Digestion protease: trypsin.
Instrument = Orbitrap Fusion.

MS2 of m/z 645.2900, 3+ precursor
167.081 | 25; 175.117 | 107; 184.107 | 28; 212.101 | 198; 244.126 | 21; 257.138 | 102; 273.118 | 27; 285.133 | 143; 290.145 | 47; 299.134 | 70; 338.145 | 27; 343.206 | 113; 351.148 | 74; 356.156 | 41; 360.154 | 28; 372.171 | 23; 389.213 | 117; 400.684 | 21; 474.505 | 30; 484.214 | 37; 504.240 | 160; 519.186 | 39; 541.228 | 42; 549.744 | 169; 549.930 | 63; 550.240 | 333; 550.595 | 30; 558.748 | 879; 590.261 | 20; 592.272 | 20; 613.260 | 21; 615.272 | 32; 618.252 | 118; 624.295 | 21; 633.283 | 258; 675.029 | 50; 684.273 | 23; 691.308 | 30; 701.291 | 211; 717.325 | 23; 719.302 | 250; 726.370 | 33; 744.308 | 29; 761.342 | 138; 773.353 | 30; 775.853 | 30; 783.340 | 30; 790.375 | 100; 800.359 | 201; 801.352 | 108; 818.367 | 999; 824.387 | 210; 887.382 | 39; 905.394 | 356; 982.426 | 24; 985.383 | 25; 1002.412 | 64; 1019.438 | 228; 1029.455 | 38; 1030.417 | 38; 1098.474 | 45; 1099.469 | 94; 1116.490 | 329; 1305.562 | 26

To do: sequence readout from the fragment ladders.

Charge 3+ and m/z 645.2900 put the neutral mass of the precursor at 1932.848 Da.

y fragments, read from the C-terminus, starting with one water and one proton (19.018):
y1 175.117: +156.099 = R
y2 290.145: +115.028 = D
y3 389.213: +99.068 = V
y4 504.240: +115.027 = D
y5 633.283: +129.043 = E
y6 761.342: +128.059 = Q
y8 905.394: +144.052 = perhaps G + S (order unknown)
y9 1019.438: +114.044 = N
Last y ion to MH+: 914.42 = an unresolved gap

b-ion ladder, read starting at the N-terminus, from a single proton (1.007):
b2 244.126: +243.119 = perhaps D + K, or G + W, or R + S (order unknown)
b4 519.186: +275.060 = perhaps C(+58.01) + N (order unknown)
b5 618.252: +99.066 = V
b6 719.302: +101.050 = T
b7 818.367: +99.065 = V
b9 1029.455: +211.088 = perhaps N + P (order unknown)
b10 1116.490: +87.035 = S

Joining the ladders at b 818.367 and y 1019.438: 97.06 = P
Joining the ladders at b 1116.490 and y 761.342: 57.03 = G

These singly charged ions give only part of the sequence: [243.119][275.060]VTVPNSGQEDVDR.

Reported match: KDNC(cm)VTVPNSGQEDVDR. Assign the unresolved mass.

243.119: KD, 243.122 by calculation
275.060: NC(cm), 275.058 by calculation
Calculated mass 1932.848 Da; observed 1932.848 Da.

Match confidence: very high, 99%
Ions assigned: 175.117 y1, 184.107 internal-PN-CO, 212.101 internal-PN, 244.126 b2, 273.118 y2-NH3, 290.145 y2, 299.134 internal-PNS, 351.148 b6-H2O++, 356.156 internal-PNSG, 360.154 b6++, 372.171 y6-H2O++, 389.213 y3, 400.684 b7-H2O++, 484.214 internal-PNSGQ, 504.240 y4, 519.186 b4, 549.744 b10-H2O++, 550.240 b10-NH3++, 558.748 b10++, 590.261 a5, 613.260 internal-PNSGQE, 615.272 y5-H2O, 618.252 b5, 633.283 y5, 691.308 a6, 701.291 b6-H2O, 719.302 b6, 744.308 y6-NH3, 761.342 y6, 790.375 a7, 800.359 b7-H2O, 801.352 b7-NH3, 818.367 b7, 887.382 y8-H2O, 905.394 y8, 1002.412 y9-NH3, 1019.438 y9, 1029.455 b9, 1098.474 b10-H2O, 1099.469 b10-NH3, 1116.490 b10